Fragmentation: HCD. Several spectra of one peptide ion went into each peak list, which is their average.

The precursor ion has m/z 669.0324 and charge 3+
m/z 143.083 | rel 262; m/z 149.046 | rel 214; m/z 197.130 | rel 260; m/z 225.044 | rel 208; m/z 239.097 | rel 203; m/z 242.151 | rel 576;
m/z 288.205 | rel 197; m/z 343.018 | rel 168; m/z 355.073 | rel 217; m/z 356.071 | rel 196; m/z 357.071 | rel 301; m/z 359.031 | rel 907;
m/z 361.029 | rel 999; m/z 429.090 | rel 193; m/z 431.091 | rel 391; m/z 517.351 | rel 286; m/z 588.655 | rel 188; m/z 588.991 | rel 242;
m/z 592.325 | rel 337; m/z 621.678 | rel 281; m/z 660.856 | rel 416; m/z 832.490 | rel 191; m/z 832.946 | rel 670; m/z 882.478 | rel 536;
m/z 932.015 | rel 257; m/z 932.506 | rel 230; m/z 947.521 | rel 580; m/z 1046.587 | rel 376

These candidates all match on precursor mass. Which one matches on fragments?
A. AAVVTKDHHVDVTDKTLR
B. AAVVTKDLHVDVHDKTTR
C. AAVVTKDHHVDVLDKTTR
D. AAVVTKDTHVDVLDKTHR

A. The counts of b and y ions that match are 12 for A, 6 for B, 10 for C and 6 for D.

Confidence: very high, 99%
Ions assigned:
m/z 288.205: y2
m/z 517.351: y4
m/z 832.490: y7
m/z 947.521: y8
m/z 1046.587: y9
m/z 592.325: y10++
m/z 660.856: y11++
m/z 832.946: y14++
m/z 882.478: y15++
m/z 588.655: y15+++
m/z 932.015: y16++
m/z 621.678: y16+++
m/z 143.083: b2
m/z 242.151: b3
m/z 588.991: y15+++ M+1
m/z 932.506: y16++ M+1